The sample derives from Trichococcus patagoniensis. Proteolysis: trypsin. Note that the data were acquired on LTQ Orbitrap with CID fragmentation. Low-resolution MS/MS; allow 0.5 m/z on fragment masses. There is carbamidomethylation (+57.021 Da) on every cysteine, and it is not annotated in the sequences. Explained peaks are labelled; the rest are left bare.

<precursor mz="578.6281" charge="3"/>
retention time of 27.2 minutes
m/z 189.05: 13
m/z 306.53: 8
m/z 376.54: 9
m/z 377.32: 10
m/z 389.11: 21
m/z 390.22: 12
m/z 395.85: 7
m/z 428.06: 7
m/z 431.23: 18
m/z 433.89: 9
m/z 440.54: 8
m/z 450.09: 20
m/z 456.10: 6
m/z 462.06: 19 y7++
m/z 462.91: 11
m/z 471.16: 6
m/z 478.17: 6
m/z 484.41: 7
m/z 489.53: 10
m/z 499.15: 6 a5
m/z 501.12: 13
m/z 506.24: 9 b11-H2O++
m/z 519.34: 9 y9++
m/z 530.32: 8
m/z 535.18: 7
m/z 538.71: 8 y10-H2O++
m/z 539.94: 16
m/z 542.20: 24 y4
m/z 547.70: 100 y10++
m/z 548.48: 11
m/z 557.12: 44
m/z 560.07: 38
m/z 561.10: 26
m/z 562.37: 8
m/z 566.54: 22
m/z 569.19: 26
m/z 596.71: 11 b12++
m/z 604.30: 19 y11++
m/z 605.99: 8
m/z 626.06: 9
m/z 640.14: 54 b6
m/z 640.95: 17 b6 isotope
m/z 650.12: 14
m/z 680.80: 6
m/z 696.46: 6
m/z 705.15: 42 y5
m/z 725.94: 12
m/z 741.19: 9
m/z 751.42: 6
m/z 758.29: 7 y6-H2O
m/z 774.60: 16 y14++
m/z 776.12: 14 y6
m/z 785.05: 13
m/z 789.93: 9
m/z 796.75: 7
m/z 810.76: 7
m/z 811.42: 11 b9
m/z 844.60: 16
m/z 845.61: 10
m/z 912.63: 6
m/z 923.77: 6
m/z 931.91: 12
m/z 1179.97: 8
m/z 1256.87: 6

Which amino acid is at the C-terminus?
Lysine, i.e. K.

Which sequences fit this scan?
ADKVLIGGGM[Oxidation]AYTFM[Oxidation]K [confident, 99%]

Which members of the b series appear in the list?
b6, b9 and b12.

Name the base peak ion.
It is y10++ at m/z 547.70: the last 10 residues (GGGMAYTFMK), charge 2+.

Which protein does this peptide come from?
Phosphoglycerate kinase (pgk, A0A2T5IN96), residues 217 to 232.